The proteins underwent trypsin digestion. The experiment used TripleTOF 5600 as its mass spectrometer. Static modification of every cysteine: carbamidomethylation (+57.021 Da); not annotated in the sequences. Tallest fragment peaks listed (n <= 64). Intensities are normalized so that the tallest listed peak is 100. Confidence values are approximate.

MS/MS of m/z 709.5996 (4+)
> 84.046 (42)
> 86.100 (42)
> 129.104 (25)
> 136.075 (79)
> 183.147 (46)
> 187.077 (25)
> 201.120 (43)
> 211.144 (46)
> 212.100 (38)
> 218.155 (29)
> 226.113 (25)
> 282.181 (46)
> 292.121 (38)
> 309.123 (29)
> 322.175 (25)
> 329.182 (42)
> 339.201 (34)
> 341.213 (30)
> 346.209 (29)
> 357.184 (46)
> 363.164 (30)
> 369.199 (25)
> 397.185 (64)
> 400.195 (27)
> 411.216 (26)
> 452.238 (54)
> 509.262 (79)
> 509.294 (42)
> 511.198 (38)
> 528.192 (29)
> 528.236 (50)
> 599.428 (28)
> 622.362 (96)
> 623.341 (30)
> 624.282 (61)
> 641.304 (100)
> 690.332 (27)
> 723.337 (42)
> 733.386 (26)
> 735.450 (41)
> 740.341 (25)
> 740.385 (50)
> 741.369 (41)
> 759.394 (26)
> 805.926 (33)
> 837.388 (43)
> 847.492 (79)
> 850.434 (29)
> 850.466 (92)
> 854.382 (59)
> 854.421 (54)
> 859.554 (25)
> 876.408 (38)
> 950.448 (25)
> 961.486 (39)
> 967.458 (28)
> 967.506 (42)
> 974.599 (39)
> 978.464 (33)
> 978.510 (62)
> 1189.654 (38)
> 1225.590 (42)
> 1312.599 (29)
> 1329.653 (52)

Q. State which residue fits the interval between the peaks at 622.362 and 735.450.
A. A difference of 113.088 is observed; it matches leucine or isoleucine (L/I), residue mass 113.084.

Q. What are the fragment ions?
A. 346.209 = y3, 509.262 = y4, 622.362 = y5, 735.450 = y6, 850.466 = y7, 978.510 = y8, 1329.653 = y11, 805.926 = y14^2+, 212.100 = b2, 397.185 = b4, 641.304 = b6, 740.385 = b7, 854.421 = b8, 967.506 = b9, 1225.590 = b11, 201.120 = y2-NH3, 329.182 = y3-NH3, 961.486 = y8-NH3, 309.123 = b3-NH3, 511.198 = b5-NH3, 624.282 = b6-NH3, 723.337 = b7-NH3, 837.388 = b8-NH3, 211.144 = int PL, 282.181 = int PLA, 136.075 = immonium Y

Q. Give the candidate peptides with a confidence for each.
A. NPNAMLVNLEEPLASTYQDILYQAK
Match confidence: 99%

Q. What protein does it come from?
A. Ras GTPase-activating-like protein IQGAP1 (IQGAP1, P46940), residues 242 to 266.